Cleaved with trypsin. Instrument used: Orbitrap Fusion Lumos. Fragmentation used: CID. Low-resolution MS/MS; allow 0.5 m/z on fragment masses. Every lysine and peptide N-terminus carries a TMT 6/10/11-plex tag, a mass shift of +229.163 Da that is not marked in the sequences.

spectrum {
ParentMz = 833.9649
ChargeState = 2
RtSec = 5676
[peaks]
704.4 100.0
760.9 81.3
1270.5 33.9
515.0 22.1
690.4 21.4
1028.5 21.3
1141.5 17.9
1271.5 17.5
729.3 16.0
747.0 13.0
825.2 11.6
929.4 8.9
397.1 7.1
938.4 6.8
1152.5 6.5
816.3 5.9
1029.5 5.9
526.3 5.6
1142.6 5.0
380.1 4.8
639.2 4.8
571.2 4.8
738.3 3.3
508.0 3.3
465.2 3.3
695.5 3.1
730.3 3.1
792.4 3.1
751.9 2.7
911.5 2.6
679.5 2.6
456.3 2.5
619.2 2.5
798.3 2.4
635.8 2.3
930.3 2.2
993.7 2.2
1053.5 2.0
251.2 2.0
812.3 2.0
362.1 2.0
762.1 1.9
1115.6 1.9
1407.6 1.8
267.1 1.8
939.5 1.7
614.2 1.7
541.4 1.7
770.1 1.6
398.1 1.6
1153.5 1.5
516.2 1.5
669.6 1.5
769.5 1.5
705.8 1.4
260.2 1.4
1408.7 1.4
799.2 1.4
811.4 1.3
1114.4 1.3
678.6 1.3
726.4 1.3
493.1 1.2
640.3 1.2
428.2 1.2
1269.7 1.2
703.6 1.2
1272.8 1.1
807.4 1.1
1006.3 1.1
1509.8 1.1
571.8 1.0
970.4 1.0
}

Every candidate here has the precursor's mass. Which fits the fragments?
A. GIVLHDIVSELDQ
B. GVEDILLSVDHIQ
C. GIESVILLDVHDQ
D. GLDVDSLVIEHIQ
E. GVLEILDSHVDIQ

GLDVDSLVIEHIQ, option D. Matched b and y ions by option: 3 for A, 9 for B, 4 for C, 19 for D and 4 for E.

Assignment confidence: 0.99
Fragment ions: b11²⁺ 704.4; b12²⁺ 760.9; b10 1270.5; b3 515.0; b8 1028.5; b9 1141.5; b10 13C 1271.5; b5 729.3; precursor-H2O²⁺ 825.2; b7 929.4; y3 397.1; y8 938.4; y10 1152.5; b6 816.3; b8 13C 1029.5; y4 526.3; b9 13C 1142.6; y3-NH3 380.1; y5 639.2; y6 738.3; y4-H2O 508.0; b5 13C 730.3; b7-H2O 911.5; b6-H2O 798.3; b7 13C 930.3; y9 1053.5; y8 13C 939.5; y3 13C 398.1; y10 13C 1153.5; b3 13C 516.2; b6-H2O 13C 799.2; y5 13C 640.3